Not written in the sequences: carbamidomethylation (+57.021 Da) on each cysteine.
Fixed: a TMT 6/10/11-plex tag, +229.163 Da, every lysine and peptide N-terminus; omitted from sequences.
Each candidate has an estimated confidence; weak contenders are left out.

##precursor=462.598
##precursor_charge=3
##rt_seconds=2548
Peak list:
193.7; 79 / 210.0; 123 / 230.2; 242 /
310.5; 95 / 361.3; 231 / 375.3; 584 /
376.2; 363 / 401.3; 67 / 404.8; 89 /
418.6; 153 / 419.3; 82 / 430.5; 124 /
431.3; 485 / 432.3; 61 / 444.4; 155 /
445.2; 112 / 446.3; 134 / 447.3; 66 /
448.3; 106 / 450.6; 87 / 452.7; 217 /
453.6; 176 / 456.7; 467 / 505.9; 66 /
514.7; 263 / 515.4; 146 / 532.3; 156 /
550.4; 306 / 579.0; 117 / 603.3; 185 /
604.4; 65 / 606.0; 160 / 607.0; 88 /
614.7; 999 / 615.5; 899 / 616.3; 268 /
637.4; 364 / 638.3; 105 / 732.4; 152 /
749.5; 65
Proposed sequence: RYAESSSK
Probability correct: 0.99
Modified residues: only the fixed ones; Theoretical neutral mass: 1384.7716 Da; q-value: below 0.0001; Species: Homo sapiens
Identified fragments: 550.4: y3 +SSK; 637.4: y4 +S; 193.7: b1^2 +R; 749.5: b4 +YAE; 375.3: b4^2; 505.9: b7^2 +SSS; 446.3: y2-NH3; 603.3: b3-NH3; 532.3: b2-NH3 or y3-H2O; 456.7: precursor-H2O^3; 604.4: b3-NH3 13C; 638.3: y4 13C

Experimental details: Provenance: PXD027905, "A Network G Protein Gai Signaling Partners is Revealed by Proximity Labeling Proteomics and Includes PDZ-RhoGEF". Taxon: Homo sapiens. The peptides come from proteins digested with trypsin. Measured on Orbitrap Fusion (CID). Low-resolution MS/MS; allow 0.5 m/z on fragment masses.